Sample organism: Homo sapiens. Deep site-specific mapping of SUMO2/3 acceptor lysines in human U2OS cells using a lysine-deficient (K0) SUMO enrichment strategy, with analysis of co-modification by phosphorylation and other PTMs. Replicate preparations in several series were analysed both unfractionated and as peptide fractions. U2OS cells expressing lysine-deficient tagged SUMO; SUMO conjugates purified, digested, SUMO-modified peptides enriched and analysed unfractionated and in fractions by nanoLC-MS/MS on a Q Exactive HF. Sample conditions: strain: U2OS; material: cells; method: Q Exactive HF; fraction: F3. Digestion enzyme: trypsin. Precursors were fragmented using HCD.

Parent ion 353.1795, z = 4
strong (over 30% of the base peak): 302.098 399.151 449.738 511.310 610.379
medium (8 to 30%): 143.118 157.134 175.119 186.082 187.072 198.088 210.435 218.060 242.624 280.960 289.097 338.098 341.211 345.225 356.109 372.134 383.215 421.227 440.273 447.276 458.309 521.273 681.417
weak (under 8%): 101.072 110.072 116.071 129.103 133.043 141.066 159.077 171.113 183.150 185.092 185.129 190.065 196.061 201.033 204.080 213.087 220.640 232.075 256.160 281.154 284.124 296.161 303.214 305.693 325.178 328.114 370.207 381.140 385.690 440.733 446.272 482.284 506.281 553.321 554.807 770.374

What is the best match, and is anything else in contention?
ADDPLGC(+57.02)AVAHRK 99%

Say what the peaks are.
immonium H 110.072
y1-H2O 129.103
immonium C(cam) 133.043
internal LG-CO 143.118
a2 159.077
internal LG 171.113
internal DP-CO 185.092
b2 187.072
internal GC(+57.02)-CO 190.065
internal C(+57.02)A-CO 204.080
internal DP 213.087
internal GC(+57.02) 218.060
y3²⁺ 220.640
internal C(+57.02)A 232.075
y4²⁺ 256.160
y7³⁺ 281.154
internal GC(+57.02)A 289.097
b3 302.098
y2 303.214
y5²⁺ 305.693
internal DDP 328.114
y6²⁺ 341.211
y10³⁺ 370.207
b4-H2O 381.140
b4 399.151
y7²⁺ 421.227
y3 440.273
y8²⁺ 449.738
y9²⁺ 506.281
y4 511.310
y10²⁺ 554.807
y5 610.379
y6 681.417